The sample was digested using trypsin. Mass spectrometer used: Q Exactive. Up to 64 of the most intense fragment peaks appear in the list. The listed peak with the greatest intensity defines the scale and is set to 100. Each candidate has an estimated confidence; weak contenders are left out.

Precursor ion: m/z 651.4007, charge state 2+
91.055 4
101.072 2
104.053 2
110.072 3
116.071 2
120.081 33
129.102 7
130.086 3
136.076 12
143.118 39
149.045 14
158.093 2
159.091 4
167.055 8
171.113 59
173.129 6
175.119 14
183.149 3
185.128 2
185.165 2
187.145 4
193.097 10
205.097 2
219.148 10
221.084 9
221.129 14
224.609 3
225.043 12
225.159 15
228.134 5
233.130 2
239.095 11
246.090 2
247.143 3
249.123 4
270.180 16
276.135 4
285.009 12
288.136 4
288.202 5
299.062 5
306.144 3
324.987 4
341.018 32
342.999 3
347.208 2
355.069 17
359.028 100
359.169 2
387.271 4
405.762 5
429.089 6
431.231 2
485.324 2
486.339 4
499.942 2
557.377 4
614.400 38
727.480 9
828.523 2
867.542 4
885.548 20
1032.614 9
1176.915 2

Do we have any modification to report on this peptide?
No, none.

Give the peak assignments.
120.081: Imm-F
143.118: a2
158.093: y1-NH3
171.113: b2
175.119: y1
205.097: internal FG
219.148: internal VF-CO
228.134: internal GAV
247.143: internal VF
270.180: b3
288.136: internal FGT-H2O
288.202: y2
306.144: internal FGT
387.271: y3
405.762: y8-H2O++
486.339: y4
557.377: y5
614.400: y6
727.480: y7
828.523: y8
867.542: y9-H2O
885.548: y9
1032.614: y10

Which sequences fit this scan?
1. AVVFGTLGAVVLR (secure)

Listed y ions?
y1, y2, y3, y4, y5, y6, y7, y8, y9 and y10.

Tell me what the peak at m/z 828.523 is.
m/z 828.523 is due to y8, that is, the last 8 residues (TLGAVVLR), charge 1+.

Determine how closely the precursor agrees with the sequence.
Computed m/z 651.4006, giving +0.1 ppm error.

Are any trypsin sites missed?
None present.